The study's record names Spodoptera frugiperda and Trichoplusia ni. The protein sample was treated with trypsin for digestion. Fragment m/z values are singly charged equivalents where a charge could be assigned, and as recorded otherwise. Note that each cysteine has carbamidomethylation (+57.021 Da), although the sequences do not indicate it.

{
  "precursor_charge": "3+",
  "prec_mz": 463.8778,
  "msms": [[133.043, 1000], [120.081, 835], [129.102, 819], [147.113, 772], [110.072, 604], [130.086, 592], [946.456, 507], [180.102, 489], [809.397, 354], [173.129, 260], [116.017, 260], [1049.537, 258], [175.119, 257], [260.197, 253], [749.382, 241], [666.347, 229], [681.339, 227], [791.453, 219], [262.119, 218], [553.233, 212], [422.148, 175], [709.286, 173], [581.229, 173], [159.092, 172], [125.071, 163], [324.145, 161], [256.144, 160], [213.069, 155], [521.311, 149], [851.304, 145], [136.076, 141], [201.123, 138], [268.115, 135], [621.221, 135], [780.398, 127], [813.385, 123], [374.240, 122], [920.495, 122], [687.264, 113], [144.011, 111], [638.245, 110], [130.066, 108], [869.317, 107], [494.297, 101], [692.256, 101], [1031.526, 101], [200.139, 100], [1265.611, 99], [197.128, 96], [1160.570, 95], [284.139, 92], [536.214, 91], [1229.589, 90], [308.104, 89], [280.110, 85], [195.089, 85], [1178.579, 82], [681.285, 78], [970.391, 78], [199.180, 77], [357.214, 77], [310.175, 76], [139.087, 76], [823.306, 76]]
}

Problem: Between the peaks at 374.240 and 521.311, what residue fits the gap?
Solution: The two peaks differ by 147.071; this matches phenylalanine (F), residue mass 147.068.

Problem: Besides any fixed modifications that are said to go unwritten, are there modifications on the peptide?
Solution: The answer is no.

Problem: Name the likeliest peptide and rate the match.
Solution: CPWHGACFNIK (prob. 0.99)

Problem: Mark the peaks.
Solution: 147.113 y1 +K; 260.197 y2 +I; 374.240 y3 +N; 521.311 y4 +F; 681.339 y5 +C; 809.397 y7 +GA; 946.456 y8 +H; 1229.589 y10 +PW; 581.229 b4; 638.245 b5 +G; 709.286 b6 +A; 869.317 b7 +C; 129.102 y1-H2O; 130.086 y1-NH3; 357.214 y3-NH3; 851.304 b7-H2O; 133.043 a1; 553.233 a4; 195.089 internal-HG; 256.144 internal-PW-CO; 262.119 internal-FN; 280.110 internal-CF-CO; 284.139 internal-PW; 308.104 internal-CF; 324.145 internal-WH; 422.148 internal-CFN; 110.072 immonium H; 120.081 immonium F; 159.092 immonium W

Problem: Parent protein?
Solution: SFRICE_000615 (SFRICE_000615, A0A2H1V112, Spodoptera frugiperda), residues 125 to 135; it is shared, with other genes numbering 2.

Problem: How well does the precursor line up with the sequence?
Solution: Theoretical m/z 463.8779; mass error -0.2 ppm.

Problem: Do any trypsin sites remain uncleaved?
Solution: No missed cleavages.

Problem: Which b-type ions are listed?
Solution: b4, b5, b6 and b7.